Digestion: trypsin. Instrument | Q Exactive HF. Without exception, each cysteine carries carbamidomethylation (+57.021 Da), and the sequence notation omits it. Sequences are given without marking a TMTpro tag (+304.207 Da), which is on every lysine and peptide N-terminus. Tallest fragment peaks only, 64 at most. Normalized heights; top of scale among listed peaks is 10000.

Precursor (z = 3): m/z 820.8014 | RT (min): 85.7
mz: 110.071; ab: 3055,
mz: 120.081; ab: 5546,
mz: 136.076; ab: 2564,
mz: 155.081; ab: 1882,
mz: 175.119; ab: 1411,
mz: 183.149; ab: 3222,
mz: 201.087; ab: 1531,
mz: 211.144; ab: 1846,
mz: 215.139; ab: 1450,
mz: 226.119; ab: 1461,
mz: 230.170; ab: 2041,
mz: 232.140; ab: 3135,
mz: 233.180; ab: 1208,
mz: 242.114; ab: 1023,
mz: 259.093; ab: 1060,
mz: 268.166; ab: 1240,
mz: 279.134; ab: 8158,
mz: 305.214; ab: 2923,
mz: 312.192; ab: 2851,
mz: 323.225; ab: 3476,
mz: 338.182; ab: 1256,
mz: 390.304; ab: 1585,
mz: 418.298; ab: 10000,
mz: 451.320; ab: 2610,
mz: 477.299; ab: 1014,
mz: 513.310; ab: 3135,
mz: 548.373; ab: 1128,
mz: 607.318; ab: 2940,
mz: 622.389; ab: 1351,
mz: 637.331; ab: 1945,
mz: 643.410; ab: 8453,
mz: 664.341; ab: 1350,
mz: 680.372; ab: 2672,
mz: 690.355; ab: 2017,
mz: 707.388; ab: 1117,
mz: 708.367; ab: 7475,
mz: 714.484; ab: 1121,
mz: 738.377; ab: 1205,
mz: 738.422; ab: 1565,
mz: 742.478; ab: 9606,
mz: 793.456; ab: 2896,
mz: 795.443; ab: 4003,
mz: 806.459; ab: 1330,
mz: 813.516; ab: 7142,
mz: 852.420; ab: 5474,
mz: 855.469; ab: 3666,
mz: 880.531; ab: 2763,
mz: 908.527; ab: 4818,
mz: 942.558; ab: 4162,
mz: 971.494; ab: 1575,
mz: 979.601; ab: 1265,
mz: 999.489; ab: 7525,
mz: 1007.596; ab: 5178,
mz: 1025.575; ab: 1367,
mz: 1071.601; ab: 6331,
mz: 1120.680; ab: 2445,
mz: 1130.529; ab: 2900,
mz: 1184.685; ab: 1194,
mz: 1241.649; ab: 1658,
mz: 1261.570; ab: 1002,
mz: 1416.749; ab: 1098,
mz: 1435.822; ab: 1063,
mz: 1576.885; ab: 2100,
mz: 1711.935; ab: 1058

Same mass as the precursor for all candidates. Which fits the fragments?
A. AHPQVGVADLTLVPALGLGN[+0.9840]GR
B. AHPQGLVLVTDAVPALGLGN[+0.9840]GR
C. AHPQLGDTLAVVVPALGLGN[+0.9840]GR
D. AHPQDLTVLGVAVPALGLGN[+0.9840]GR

B fits best.

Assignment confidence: highly likely, 85%
Peak assignments: 110.071 is imm(H), 175.119 is y1, 232.140 is y2, 268.166 is internal AVP, 279.134 is y6-NH3(2+), 305.214 is intact tag, 513.310 is b2, 738.422 is b4, 795.443 is b5, 855.469 is y9, 880.531 is a6, 908.527 is b6, 979.601 is a7, 1007.596 is b7, 1025.575 is y11, 1120.680 is b8, 1241.649 is y13, 1435.822 is b11